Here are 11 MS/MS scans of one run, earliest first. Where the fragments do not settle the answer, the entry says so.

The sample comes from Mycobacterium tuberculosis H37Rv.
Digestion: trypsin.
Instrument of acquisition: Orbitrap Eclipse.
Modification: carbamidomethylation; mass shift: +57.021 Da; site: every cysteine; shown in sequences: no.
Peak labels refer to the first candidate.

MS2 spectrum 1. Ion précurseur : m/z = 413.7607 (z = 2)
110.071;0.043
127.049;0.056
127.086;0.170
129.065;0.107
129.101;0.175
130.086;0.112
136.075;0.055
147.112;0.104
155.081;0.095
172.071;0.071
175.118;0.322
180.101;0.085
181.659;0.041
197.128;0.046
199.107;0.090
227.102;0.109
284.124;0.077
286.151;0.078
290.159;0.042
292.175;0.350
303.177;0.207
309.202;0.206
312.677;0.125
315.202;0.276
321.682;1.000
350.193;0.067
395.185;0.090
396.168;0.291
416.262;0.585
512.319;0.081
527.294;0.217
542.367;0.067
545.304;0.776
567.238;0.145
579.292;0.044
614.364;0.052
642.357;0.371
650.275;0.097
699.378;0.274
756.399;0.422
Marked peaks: 147.112 = y1 +K; 315.202 = y3 +PA; 542.367 = y5 +KV; 172.071 = b2 +GN; 512.319 = b5 +IKV; 129.101 = y1-H2O; 130.086 = y1-NH3
Best hit: GNIKVPAK, probability 90%
Modifications: none | Formula: C37H67N11O10 | Protein match: Uncharacterized protein Rv0088 (Rv0088, P9WM73)

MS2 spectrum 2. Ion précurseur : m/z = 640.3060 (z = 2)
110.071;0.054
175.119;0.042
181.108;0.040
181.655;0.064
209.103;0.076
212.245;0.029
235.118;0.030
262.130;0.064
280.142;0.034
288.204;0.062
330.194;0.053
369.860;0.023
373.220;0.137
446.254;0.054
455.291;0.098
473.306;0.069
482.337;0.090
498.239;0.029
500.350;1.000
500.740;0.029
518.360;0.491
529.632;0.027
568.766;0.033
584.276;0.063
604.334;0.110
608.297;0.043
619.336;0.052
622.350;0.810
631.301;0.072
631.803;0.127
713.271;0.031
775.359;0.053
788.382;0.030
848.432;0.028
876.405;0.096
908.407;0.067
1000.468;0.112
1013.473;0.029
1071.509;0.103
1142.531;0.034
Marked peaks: 175.119 = y1 +R; 288.204 = y2 +L; 788.382 = y7; 1000.468 = y9 +PD; 500.740 = y9^2+; 1071.509 = y10 +A; 1142.531 = y11 +A; 209.103 = b2 +HA; 280.142 = b3 +A; 262.130 = b3-H2O; 181.108 = a2; 631.301 = p-H2O^2+; 110.071 = Imm-H
Best hit: HAAPDAGEQDLR, probability 99%
Modifications: none | Formula: C52H82N18O20 | Protein match: Probable macrolide-transport ATP-binding protein ABC transporter (Rv1473, O53164)
Probably mixed in: LGPHTTADDPTR (2+, m/z 640.82): 373.220 = y3; 775.359 = y7; 876.405 = y8; 908.407 = b9; 1013.473 = y9

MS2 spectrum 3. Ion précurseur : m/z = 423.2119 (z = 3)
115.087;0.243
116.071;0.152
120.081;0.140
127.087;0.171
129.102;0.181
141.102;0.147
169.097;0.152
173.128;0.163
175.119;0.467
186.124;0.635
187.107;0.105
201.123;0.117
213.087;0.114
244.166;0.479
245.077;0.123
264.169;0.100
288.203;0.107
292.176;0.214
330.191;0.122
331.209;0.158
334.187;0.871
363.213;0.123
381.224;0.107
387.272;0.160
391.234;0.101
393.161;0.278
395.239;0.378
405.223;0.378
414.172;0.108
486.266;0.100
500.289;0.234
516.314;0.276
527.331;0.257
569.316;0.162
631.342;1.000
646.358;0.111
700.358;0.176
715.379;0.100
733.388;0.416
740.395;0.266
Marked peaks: 175.119 = y1 +R; 569.316 = y5; 700.358 = y6 +M
Best hit: AGNPDIMTGVHR, probability 90%
Modifications: none | Formula: C52H86N18O17S | Protein match: Urease subunit alpha (ureC, P9WFF1)

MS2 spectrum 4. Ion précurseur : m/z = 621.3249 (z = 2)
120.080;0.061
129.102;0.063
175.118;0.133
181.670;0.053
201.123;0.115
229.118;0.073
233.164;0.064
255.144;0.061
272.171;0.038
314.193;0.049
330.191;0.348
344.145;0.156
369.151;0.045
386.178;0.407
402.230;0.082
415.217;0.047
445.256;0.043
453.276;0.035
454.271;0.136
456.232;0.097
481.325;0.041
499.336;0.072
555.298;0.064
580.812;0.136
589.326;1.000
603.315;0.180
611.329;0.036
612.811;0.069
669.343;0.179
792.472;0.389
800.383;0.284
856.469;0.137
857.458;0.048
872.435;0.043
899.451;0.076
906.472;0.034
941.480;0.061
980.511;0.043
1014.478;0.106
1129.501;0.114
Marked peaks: 175.118 = y1 +R; 272.171 = y2 +P; 856.469 = y7; 386.178 = b3 +RND; 255.144 = y2-NH3; 792.472 = y7-CH4SO; 369.151 = b3-NH3; 589.326 = p-CH4SO^2+; 612.811 = p-NH3^2+
Best hit: RNDPM(+15.99)VQIPR, probability 90%
Modifications: oxidation on M5 | Formula: C51H88N18O16S | Protein match: Diacylglycerol acyltransferase/mycolyltransferase Ag85C (fbpC, P9WQN9)

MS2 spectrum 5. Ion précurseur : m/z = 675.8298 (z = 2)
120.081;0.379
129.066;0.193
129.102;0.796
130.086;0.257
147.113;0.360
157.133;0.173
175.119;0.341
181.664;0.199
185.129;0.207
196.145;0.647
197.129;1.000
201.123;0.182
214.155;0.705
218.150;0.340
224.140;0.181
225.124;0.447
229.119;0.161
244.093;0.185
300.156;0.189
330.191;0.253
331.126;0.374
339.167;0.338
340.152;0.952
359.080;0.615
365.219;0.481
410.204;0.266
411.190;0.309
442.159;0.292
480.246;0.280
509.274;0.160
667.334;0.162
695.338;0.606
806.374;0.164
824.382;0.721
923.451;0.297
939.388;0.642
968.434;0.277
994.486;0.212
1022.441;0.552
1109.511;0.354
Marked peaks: 147.113 = y1 +K; 218.150 = y2 +A; 365.219 = y3 +F; 480.246 = y4 +D; 695.338 = y6 +SQ; 824.382 = y7 +E; 923.451 = y8 +V; 994.486 = y9 +A; 1109.511 = y10 +D; 129.102 = y1-H2O; 130.086 = y1-NH3; 201.123 = y2-NH3; 806.374 = y7-H2O; 224.140 = b2-H2O; 225.124 = b2-NH3; 339.167 = b3-H2O; 340.152 = b3-NH3; 410.204 = b4-H2O; 411.190 = b4-NH3; 509.274 = b5-H2O; 968.434 = b9-H2O; 214.155 = a2; 229.119 = internal LD; 244.093 = internal QD; 300.156 = internal LDA; 331.126 = internal SQD; 120.081 = Imm-F
Best hit: QLDAVESQDFAK, probability 99%
Modifications: none | Formula: C58H91N15O22 | Protein match: Pup--protein ligase (pafA, P9WNU7)

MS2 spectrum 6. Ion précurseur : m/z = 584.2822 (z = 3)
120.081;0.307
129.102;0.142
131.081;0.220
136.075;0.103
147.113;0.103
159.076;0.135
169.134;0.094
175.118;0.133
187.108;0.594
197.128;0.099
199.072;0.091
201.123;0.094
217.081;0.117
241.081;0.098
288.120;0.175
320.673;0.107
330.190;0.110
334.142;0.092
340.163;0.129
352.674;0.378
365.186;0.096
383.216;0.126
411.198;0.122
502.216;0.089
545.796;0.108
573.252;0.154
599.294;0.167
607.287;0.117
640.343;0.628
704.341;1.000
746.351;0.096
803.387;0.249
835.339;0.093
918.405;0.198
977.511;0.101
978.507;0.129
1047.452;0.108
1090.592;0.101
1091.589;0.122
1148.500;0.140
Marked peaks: 147.113 = y1 +K; 365.186 = y3 +AM(+15.99); 607.287 = y5 +NQ; 704.341 = y6 +P; 352.674 = y6^2+; 502.216 = b5; 573.252 = b6 +A; 129.102 = y1-H2O; 640.343 = y6-CH4SO; 320.673 = y6-CH4SO^2+; 187.108 = a2; 169.134 = internal VP-CO; 197.128 = internal VP; 199.072 = internal SE-H2O; 217.081 = internal SE; 288.120 = internal SEA; 334.142 = internal AFD; 340.163 = internal PNQ; 411.198 = internal PNQA; 120.081 = Imm-F
Best hit: DVSEAAFDLVPNQAM(+15.99)K, probability 90%
Modifications: oxidation on M15 | Formula: C75H119N19O27S | Protein match: Putative acyl-[acyl-carrier-protein] desaturase DesA1 (desA1, P9WNZ7)
Probably mixed in: SAANLFTEDGFTDAHR (3+, m/z 584.60): 159.076 = b2; 175.118 = y1; 383.216 = y3; 599.294 = y5; 918.405 = y8; 1047.452 = y9; 1148.500 = y10

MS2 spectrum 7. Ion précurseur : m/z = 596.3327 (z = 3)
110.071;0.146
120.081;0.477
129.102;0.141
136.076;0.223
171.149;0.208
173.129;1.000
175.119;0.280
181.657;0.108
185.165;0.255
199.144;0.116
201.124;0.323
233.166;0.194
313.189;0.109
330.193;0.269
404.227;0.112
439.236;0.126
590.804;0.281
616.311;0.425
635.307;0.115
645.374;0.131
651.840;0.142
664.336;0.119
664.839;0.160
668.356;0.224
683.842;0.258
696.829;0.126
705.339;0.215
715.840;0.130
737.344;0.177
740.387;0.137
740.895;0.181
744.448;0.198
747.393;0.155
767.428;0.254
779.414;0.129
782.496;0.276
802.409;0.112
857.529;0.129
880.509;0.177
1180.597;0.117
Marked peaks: 175.119 = y1 +R; 404.227 = y4 +AAS; 616.311 = y6 +PD; 802.409 = y8 +SV; 645.374 = b5; 744.448 = b6 +V; 857.529 = b7 +L; 120.081 = Imm-F
Best hit: FRDLIVLQSVPDAASR, probability 90%
Modifications: none | Formula: C79H131N23O24 | Protein match: DNA polymerase III subunit gamma/tau (dnaX, P9WNT9)

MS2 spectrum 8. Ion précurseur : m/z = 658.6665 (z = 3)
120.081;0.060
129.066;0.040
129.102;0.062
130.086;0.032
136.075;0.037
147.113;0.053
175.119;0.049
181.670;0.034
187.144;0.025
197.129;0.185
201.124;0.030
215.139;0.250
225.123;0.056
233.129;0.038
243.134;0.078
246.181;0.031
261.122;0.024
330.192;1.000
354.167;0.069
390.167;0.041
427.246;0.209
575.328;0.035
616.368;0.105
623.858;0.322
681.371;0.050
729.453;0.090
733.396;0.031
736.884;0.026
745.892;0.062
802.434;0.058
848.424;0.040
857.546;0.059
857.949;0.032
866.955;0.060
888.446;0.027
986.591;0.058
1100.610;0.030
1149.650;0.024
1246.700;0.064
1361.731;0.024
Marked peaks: 147.113 = y1 +K; 733.396 = y7; 848.424 = y8 +D; 129.102 = y1-H2O; 130.086 = y1-NH3; 201.124 = y2-NH3
Best hit: ADLTGGLAEANLDMAELAAK, probability 60%
Probably mixed in: EIELEDPYEKIGAELVK (3+, m/z 659.01): 243.134 = b2; 246.181 = y2; 616.368 = y6; 729.453 = y7; 857.546 = y8; 986.591 = y9; 1149.650 = y10; 1246.700 = y11; 1361.731 = y12

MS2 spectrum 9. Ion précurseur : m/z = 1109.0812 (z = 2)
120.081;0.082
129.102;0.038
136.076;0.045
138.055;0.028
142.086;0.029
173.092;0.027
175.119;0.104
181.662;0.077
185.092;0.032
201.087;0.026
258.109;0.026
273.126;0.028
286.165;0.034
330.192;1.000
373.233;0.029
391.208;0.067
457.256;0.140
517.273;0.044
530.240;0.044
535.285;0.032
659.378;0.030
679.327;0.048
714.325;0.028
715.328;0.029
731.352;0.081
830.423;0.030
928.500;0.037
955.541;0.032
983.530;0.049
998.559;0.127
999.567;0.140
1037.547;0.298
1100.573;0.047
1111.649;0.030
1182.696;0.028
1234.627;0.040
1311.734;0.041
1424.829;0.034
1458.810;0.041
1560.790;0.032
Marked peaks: 175.119 = y1 +R; 731.352 = y7; 830.423 = y8 +V; 1234.627 = y11 +YLQ; 391.208 = b3 +FSR; 983.530 = b9; 530.240 = y5-NH3; 714.325 = y7-NH3; 955.541 = a9; 1100.573 = p-NH3^2+; 120.081 = Imm-F; 136.076 = Imm-Y
Best hit: FSRPGLPVEYLQVPSPSMGR, probability 90%
Modifications: none | Formula: C100H157N27O28S

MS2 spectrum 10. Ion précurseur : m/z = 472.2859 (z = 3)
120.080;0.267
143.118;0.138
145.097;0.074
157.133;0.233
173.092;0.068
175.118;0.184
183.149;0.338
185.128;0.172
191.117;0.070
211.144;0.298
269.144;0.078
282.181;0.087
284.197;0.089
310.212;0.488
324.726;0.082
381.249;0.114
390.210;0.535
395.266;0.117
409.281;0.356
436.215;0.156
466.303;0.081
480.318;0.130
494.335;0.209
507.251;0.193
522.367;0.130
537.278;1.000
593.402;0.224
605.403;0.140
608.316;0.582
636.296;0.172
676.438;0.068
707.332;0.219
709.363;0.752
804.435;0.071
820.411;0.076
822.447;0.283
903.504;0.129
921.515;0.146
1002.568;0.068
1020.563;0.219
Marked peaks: 175.118 = y1 +R; 390.210 = y3 +SQ; 537.278 = y4 +F; 269.144 = y4^2+; 608.316 = y5 +A; 709.363 = y6 +T; 822.447 = y7 +L; 921.515 = y8 +V; 185.128 = b2 +IA; 282.181 = b3 +P; 395.266 = b4 +I; 494.335 = b5 +V; 593.402 = b6 +V; 804.435 = y7-H2O; 903.504 = y8-H2O; 1002.568 = y9-H2O; 157.133 = a2; 145.097 = internal TA-CO; 173.092 = internal TA; 183.149 = internal PI-CO; 211.144 = internal PI; 310.212 = internal PIV; 381.249 = internal APIV; 409.281 = internal PIVV; 522.367 = internal PIVVL; 120.080 = Imm-F
Best hit: IAPIVVLTAFSQR, probability 99%
Modifications: none | Formula: C66H111N17O17 | Protein match: Transcriptional regulatory protein PdtaR (pdtaR, P9WGM3)

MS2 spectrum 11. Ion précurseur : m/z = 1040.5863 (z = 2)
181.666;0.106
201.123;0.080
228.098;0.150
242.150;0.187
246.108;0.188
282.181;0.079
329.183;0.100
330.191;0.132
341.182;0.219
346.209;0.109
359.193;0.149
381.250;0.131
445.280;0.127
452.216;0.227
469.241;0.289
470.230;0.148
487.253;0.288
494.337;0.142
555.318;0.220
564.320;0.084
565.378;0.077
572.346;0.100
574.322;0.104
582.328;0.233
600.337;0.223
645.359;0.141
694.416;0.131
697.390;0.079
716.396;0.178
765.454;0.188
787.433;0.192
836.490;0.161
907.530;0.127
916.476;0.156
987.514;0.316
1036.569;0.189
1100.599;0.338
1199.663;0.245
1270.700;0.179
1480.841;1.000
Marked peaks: 346.209 = y3 +QAK; 445.280 = y4 +V; 574.322 = y5 +E; 645.359 = y6 +A; 716.396 = y7 +A; 787.433 = y8 +A; 916.476 = y9 +E; 987.514 = y10 +A; 1100.599 = y11 +L; 1199.663 = y12 +V; 1270.700 = y13 +A; 1480.841 = y15 +PL; 246.108 = b3 +TGS; 359.193 = b4 +L; 487.253 = b5 +Q; 600.337 = b6 +L; 697.390 = b7 +P; 201.123 = y2-NH3; 329.183 = y3-NH3; 228.098 = b3-H2O; 341.182 = b4-H2O; 469.241 = b5-H2O; 470.230 = b5-NH3; 582.328 = b6-H2O; 572.346 = a6; 242.150 = internal LQ; 282.181 = internal PLA; 381.250 = internal PLAV; 494.337 = internal PLAVL
Best hit: TGSLQLPLAVLAEAAAEVQAK, probability 99%
Modifications: none | Formula: C92H158N24O30 | Protein match: Conserved alanine and leucine rich protein (Rv2714, I6YA29)